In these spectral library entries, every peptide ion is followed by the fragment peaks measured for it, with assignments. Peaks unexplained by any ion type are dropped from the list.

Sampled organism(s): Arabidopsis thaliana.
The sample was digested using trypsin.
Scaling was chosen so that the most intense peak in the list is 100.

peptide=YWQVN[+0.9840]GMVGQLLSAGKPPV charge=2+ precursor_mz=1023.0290
[159.090]=8 W immonium
[183.113]=3 LS-H2O internal
[186.121]=6 GK internal
[195.111]=3 PP internal
[200.137]=6 QV-CO internal
[201.121]=3 LS internal
[215.138]=23 y2+
[228.133]=6 QV internal
[312.190]=100 y3+
[315.143]=6 WQ internal
[322.153]=22 a2+
[344.192]=5 SAGK internal
[350.148]=31 b2+
[414.212]=4 WQV internal
[440.287]=4 y4+
[478.204]=42 b3+
[497.309]=8 y5+
[568.343]=6 y6+
[577.274]=7 b4+
[655.376]=13 y7+
[768.452]=6 y8+
[848.456]=2 y17++
[881.541]=5 y9+
[1066.626]=16 y11+
[1165.700]=4 y12+
[1353.746]=12 y14+
[1468.781]=47 y15+
[1567.838]=29 y16+
[1695.888]=8 y17+
Estimated confidence: 0.99

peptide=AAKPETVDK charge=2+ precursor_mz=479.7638
[143.081]=2 b2+
[147.113]=8 y1+
[199.108]=1 PE-CO internal
[200.139]=9 AK internal
[227.102]=4 PE internal
[262.140]=9 y2+
[310.141]=2 PET-H2O internal
[328.151]=5 PET internal
[344.680]=2 y6++
[361.207]=2 y3+
[400.216]=3 y7-NH3++
[408.726]=27 y7++
[427.219]=5 PETV internal
[444.242]=6 y8++
[462.256]=7 y4+
[470.753]=2 parent-H2O++
[542.245]=13 PETVD internal
[591.295]=5 y5+
[670.343]=7 y6-H2O+
[688.352]=100 y6+
[816.448]=8 y7+
Estimated confidence: 0.99

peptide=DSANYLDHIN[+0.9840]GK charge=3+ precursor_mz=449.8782
[141.066]=25 SA-H2O internal
[147.113]=15 y1+
[158.092]=5 AN-CO internal
[159.076]=15 SA internal
[175.071]=100 a2+
[185.056]=47 b2-H2O+
[186.088]=39 AN internal
[186.123]=13 y2-H2O+
[203.063]=42 b2+
[204.134]=71 y2+
[225.098]=6 DH-CO internal
[250.118]=61 NY-CO internal
[251.150]=6 HI internal
[253.092]=35 DH internal
[256.092]=27 b3-H2O+
[278.113]=19 NY internal
[285.155]=8 y5++
[319.161]=92 y3+
[342.668]=17 y6++
[366.177]=50 LDH internal
[391.198]=5 NYL internal
[399.209]=21 y7++
[432.244]=35 y4+
[480.745]=49 y8++
[529.248]=31 y9-NH3++
[537.766]=19 y9++
[564.769]=6 y10-NH3++
[569.307]=43 y5+
[573.284]=12 y10++
[666.318]=19 y6-H2O+
[684.330]=81 y6+
[779.408]=8 y7-H2O+
[797.418]=68 y7+
[960.479]=26 y8+
Estimated confidence: 0.99

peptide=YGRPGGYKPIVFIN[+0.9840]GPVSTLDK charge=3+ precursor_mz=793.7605
[147.112]=12 y1+
[169.133]=12 PV-CO internal
[183.148]=37 PI-CO internal
[197.128]=10 PV internal
[211.143]=25 PI internal
[215.138]=14 TL internal
[262.139]=13 y2+
[310.212]=16 PIV internal
[377.190]=18 b3+
[476.273]=6 y4+
[488.750]=25 b9++
[545.295]=45 b10++
[563.302]=20 y5+
[594.828]=44 b11++
[668.362]=34 b12++
[724.903]=15 b13++
[751.340]=30 b7+
[759.425]=24 y7+
[773.408]=35 b14-H2O++
[782.414]=23 b14++
[816.447]=62 y8+
[879.440]=85 b8+
[931.469]=100 y9+
[1044.554]=58 y10+
[1191.623]=88 y11+
[1290.687]=42 y12+
Estimated confidence: 0.99